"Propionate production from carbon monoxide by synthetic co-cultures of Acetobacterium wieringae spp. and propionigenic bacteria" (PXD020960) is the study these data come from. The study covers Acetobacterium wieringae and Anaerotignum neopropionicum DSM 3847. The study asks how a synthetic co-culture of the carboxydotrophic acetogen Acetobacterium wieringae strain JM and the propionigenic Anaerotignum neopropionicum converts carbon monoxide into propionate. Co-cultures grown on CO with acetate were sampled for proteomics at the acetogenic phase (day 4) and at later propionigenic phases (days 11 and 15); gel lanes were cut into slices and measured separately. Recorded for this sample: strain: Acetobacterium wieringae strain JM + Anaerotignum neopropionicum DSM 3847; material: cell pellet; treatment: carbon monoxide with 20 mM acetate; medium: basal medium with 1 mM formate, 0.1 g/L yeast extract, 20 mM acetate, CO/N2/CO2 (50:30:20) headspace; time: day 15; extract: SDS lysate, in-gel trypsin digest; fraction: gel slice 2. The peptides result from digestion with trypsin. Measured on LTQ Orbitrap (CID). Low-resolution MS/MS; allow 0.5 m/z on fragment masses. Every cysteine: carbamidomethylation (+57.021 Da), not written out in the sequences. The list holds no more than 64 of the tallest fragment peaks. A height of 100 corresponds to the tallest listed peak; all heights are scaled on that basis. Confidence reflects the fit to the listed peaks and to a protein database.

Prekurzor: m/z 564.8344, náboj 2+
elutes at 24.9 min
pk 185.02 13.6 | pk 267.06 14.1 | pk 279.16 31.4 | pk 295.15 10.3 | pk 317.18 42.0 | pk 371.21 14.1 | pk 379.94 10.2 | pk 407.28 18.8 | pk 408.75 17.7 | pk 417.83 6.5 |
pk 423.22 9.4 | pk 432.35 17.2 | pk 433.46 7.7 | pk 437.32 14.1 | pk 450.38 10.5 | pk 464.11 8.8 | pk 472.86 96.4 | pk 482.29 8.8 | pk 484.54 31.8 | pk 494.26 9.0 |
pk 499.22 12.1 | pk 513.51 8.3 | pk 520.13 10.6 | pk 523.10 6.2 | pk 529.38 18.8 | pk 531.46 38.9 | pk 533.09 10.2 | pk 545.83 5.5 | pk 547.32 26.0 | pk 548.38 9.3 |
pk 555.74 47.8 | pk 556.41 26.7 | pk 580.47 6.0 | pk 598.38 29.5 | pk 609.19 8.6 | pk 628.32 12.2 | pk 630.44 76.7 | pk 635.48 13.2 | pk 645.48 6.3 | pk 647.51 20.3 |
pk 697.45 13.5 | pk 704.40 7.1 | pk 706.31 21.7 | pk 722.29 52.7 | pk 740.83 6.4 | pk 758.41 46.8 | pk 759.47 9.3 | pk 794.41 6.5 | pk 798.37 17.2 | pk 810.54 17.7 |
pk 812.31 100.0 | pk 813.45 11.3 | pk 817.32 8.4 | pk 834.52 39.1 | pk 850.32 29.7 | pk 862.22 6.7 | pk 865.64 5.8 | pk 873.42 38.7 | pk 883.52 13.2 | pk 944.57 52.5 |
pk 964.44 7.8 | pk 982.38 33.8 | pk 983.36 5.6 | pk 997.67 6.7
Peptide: ALADKVVDAVK
Reliability: 99%
Modifications: none
Elemental formula: C50H89N13O16
Calculated monoisotopic mass: 1127.6550 Da
Precursor error: -0.7 ppm
Intensity explained: 59%
Cleavages seen: 10 of 10
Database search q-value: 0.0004
Fragment annotation:
b2+ 185.02
y3+ 317.18
b4+ 371.21
y7++ 379.94
y4+ 432.35
y8++ 437.32
y9++ 472.86
b5-NH3+ 482.29
b5+ 499.22
y10++ 529.38
y5+ 531.46
p-H2O++ 555.74
b6-H2O+ 580.47
b6+ 598.38
y6+ 630.44
b7+ 697.45
y7+ 758.41
y7+ iso1 759.47
b8-H2O+ 794.41
b8+ 812.31
b8+ iso1 813.45
b9-H2O+ 865.64
y8+ 873.42
b9+ 883.52
y9+ 944.57
b10-H2O+ 964.44
b10+ 982.38
b10+ iso1 983.36